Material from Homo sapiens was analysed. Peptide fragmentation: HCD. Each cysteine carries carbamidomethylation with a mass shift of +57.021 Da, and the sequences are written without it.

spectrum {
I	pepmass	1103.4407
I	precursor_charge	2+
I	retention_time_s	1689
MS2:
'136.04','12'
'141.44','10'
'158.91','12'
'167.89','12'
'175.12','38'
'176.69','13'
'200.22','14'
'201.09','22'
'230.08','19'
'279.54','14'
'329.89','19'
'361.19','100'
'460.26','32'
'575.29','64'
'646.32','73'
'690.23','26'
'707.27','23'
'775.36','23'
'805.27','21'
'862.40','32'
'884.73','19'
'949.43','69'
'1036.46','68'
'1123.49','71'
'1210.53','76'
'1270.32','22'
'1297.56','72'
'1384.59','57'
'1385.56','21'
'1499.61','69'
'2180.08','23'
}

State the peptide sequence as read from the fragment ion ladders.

The precursor's neutral mass is 2204.867 Da, given m/z 1103.4407 and charge 2+.

Beginning at water plus a proton (19.018), read the y ions from the C-terminus:
y1 175.12: +156.10 = R
y ion 361.19: +186.07 = possibly W, or A + D, or E + G
y ion 460.26: +99.07 = V
y ion 575.29: +115.03 = D
y ion 646.32: +71.03 = A
y ion 775.36: +129.04 = E
y ion 862.40: +87.04 = S
y ion 949.43: +87.03 = S
y ion 1036.46: +87.03 = S
y ion 1123.49: +87.03 = S
y ion 1210.53: +87.04 = S
y ion 1297.56: +87.03 = S
y ion 1384.59: +87.03 = S
y ion 1499.61: +115.02 = D
From the final y ion to the whole peptide (MH+): 706.26 = an unresolved gap

The b series is read from the N-terminus and starts from a proton (1.007):
b2 201.09: +200.08 = possibly A + E
b ion 707.27: +506.18 = an unresolved gap

Reading, N- to C-terminus: <200.08><506.18>DSSSSSSSEADV<186.07>R (unresolved stretches are given as masses).

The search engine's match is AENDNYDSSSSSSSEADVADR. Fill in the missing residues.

200.08 = AE (calculated 200.080)
506.18 = NDNY (calculated 506.176)
186.07 = AD (calculated 186.064)
The whole peptide comes to 2204.858 Da, against 2204.867 measured.

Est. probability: 99%
Peaks accounted for:
- y1, 175.12
- b2, 201.09
- int(ND), 230.08
- y3, 361.19
- y4, 460.26
- y5, 575.29
- y6, 646.32
- b6-NH3, 690.23
- b6, 707.27
- y7, 775.36
- b7-NH3, 805.27
- y8, 862.40
- y9, 949.43
- y10, 1036.46
- y11, 1123.49
- y12, 1210.53
- y13, 1297.56
- y14, 1384.59
- y15, 1499.61